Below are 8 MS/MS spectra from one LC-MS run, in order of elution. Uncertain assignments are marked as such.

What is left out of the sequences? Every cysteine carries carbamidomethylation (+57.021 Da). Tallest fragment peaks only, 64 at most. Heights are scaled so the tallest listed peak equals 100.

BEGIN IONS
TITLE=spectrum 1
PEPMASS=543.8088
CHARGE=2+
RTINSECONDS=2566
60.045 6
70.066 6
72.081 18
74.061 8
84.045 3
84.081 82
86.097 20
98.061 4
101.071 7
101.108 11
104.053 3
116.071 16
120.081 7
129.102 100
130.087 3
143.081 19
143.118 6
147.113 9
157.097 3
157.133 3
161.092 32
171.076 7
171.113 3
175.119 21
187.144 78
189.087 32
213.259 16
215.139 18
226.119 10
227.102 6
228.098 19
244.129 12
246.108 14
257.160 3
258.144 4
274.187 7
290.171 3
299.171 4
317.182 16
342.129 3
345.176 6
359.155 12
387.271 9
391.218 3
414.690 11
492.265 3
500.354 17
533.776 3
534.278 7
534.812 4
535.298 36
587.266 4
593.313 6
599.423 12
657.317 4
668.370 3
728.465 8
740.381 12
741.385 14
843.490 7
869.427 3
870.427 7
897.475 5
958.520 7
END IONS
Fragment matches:
- 175.119: y1+ +R
- 274.187: y2+ +V
- 387.271: y3+ +I
- 500.354: y4+ +L
- 599.423: y5+ +V
- 728.465: y6+ +E
- 843.490: y7+ +D
- 958.520: y8+ +D
- 244.129: b2+ +KD
- 359.155: b3+ +D
- 587.266: b5+ +EV
- 257.160: y2-NH3+
- 226.119: b2-H2O+
- 227.102: b2-NH3+
- 342.129: b3-NH3+
- 101.108: a1+
- 535.298: prec-NH3++
- 72.081: imm V
- 84.045: imm E-H2O
- 84.081: imm K-NH3
- 86.097: imm L/I
Best candidate: KDDEVLIVR
Assignment confidence: 99%

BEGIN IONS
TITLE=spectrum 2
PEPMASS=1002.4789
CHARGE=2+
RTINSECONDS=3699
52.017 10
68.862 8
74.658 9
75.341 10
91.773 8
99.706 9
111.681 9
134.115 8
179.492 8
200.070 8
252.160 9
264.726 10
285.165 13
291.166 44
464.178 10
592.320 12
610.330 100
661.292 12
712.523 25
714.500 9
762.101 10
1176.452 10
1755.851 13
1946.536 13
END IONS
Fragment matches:
- 291.166: y3+ +GSK
- 285.165: b2+ +QR
- 610.330: b5+ +PLD
- 592.320: b5-H2O+
Best candidate: QRPLDPTPFNDVM(ox)ADGSK
Assignment confidence: 60%

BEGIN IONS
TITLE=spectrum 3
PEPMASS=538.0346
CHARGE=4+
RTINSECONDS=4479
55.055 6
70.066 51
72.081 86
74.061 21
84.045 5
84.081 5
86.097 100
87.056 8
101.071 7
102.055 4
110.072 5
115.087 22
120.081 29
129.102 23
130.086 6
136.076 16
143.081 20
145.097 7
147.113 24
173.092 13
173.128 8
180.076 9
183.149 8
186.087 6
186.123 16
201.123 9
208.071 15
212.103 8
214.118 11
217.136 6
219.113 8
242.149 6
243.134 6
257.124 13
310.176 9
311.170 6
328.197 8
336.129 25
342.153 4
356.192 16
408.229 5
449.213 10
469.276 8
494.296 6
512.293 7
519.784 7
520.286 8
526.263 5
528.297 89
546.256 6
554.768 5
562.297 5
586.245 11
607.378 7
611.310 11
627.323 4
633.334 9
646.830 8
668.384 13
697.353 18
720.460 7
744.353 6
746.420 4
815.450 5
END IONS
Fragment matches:
- 147.113: y1+ +K
- 74.061: y1++
- 554.768: y9++
- 611.310: y10++ +L
- 646.830: y11++ +A
- 697.353: y12++ +T
- 143.081: b2+ +AA
- 257.124: b3+ +N
- 356.192: b4+ +V
- 469.276: b5+ +I
- 129.102: y1-H2O+
- 130.086: y1-NH3+
- 546.256: y9-NH3++
- 115.087: a2+
- 328.197: a4+
- 72.081: imm V
- 84.045: imm Q-NH3
- 84.081: imm K-NH3
- 86.097: imm L/I
- 87.056: imm N
- 101.071: imm Q
- 110.072: imm H
Best candidate: AANVISTVTALQLCAQHHSK
Assignment confidence: 90%

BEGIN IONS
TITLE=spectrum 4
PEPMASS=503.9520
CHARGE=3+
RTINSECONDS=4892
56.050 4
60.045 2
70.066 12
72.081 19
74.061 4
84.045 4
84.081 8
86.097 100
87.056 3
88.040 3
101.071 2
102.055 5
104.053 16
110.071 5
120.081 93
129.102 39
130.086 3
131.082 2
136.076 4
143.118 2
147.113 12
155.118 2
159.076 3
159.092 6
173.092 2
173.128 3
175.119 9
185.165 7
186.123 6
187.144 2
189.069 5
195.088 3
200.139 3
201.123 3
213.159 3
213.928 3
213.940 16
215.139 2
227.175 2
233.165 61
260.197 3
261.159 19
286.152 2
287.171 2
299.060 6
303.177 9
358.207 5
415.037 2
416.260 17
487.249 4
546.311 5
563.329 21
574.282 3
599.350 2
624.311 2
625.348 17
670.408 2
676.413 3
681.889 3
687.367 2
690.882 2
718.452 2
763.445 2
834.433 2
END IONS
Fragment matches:
- 175.119: y1+ +R
- 303.177: y2+ +Q
- 416.260: y3+ +L
- 563.329: y4+ +F
- 676.413: y5+ +L
- 763.445: y6+ +S
- 546.311: y9++ +KAE
- 625.348: y11++ +SA
- 681.889: y12++ +L
- 261.159: b2+ +FL
- 834.433: b8+
- 286.152: y2-NH3+
- 233.165: a2+
- 131.082: int SA-CO
- 159.076: int SA
- 173.128: int LS-CO
- 200.139: int AK
- 201.123: int LS
- 287.171: int SAK
- 358.207: int SAKA
- 60.045: imm S
- 84.045: imm E-H2O
- 84.081: imm K-NH3
- 86.097: imm L/I
- 101.071: imm Q
- 102.055: imm E
- 120.081: imm F
Best candidate: FLSAKAESLFLQR
Assignment confidence: 99%

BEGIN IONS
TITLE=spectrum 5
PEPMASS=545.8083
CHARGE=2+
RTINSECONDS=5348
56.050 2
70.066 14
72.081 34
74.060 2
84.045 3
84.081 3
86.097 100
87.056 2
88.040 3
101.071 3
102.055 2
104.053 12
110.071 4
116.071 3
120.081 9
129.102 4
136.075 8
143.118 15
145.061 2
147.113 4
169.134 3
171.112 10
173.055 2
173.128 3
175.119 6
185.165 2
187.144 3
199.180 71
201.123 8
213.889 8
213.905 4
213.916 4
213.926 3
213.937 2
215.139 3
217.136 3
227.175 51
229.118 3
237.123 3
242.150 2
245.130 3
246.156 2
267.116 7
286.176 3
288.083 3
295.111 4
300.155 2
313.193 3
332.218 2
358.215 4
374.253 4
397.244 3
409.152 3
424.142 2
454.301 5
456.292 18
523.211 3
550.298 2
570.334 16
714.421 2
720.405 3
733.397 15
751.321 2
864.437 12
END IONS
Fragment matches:
- 175.119: y1+ +R
- 246.156: y2+ +A
- 456.292: y4+ +PL
- 570.334: y5+ +N
- 733.397: y6+ +Y
- 864.437: y7+ +M
- 227.175: b2+ +LL
- 358.215: b3+ +M
- 199.180: a2+
- 217.136: int LM-CO
- 245.130: int LM
- 267.116: int MY-CO
- 295.111: int MY
- 409.152: int MYN
- 70.066: imm P
- 86.097: imm L/I
- 87.056: imm N
- 104.053: imm M
- 136.075: imm Y
Best candidate: LLMYNPLAR
Assignment confidence: 99%

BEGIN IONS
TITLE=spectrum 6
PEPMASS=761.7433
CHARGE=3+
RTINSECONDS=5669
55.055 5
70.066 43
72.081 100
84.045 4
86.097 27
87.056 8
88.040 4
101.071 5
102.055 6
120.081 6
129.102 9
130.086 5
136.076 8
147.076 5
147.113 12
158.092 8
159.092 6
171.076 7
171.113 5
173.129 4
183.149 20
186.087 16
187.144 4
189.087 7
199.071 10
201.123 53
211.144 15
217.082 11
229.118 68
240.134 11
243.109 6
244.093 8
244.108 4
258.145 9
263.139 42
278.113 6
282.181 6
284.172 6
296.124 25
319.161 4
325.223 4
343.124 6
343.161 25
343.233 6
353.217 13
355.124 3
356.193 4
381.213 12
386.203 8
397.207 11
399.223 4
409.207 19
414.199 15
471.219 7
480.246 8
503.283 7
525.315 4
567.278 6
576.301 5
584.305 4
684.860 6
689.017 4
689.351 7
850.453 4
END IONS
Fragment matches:
- 147.113: y1+ +K
- 319.161: y3+ +GD
- 503.283: y5+ +AL
- 684.860: y13++
- 850.453: y16++ +AFI
- 229.118: b2+ +VE
- 343.161: b3+ +N
- 414.199: b4+ +A
- 471.219: b5+ +G
- 584.305: b6+ +I
- 129.102: y1-H2O+
- 130.086: y1-NH3+
- 567.278: b6-NH3+
- 201.123: a2+
- 386.203: a4+
- 158.092: int NA-CO
- 171.113: int GI
- 186.087: int NA
- 243.109: int NAG
- 244.093: int EN
- 356.193: int NAGI
- 70.066: imm P
- 72.081: imm V
- 84.045: imm E-H2O
- 86.097: imm L/I
- 87.056: imm N
- 88.040: imm D
- 102.055: imm E
- 120.081: imm F
Best candidate: VENAGIAFIGPRPETIDALGDK
Assignment confidence: 90%

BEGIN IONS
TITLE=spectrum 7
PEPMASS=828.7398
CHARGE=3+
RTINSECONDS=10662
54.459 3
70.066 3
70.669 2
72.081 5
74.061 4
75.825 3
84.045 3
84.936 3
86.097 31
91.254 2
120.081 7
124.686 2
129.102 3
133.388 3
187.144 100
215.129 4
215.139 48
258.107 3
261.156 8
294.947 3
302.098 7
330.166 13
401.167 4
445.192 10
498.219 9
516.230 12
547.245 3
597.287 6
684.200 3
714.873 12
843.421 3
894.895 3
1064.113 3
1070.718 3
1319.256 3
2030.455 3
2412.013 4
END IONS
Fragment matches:
- 74.061: y1++ +K
- 261.156: y2+ +N
- 547.245: y5+ +GND
- 215.139: b2+ +TL
- 330.166: b3+ +D
- 445.192: b4+ +D
- 516.230: b5+ +A
- 129.102: y1-H2O+
- 498.219: b5-H2O+
- 597.287: b6-H2O+
- 187.144: a2+
- 258.107: int DAA
- 302.098: int DDA
- 401.167: int DDAV
- 72.081: imm V
- 84.045: imm E-H2O
- 86.097: imm L/I
- 120.081: imm F
Best candidate: TLDDAVDAAVEAGLHFAVAAGNDNK
Assignment confidence: 90%

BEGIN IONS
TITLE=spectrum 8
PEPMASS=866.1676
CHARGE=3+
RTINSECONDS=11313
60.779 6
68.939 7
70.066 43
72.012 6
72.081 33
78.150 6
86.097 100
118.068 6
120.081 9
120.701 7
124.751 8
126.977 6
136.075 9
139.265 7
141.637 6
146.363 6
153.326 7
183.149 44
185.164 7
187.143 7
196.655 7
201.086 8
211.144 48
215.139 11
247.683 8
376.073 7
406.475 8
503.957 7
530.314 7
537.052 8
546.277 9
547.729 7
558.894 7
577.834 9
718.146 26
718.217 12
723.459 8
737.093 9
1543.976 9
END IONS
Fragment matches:
- 546.277: y4+
- 577.834: y10++
- 211.144: b2+ +LP
- 183.149: a2+
- 201.086: int AE
- 70.066: imm P
- 72.081: imm V
- 86.097: imm L/I
- 136.075: imm Y
Best candidate: LPPNLELPLAALAEPLSVVLHAYR
Assignment confidence: 60%

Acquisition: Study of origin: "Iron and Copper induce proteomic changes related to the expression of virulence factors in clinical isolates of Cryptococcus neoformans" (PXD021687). Organism: Cryptococcus neoformans VNI. Sample conditions: strain: clinical isolate 2807 (VNI); material: cytoplasmic protein extract of yeast cells; medium: minimal medium. Digestion of the proteins employed trypsin. Acquired on Q Exactive HF.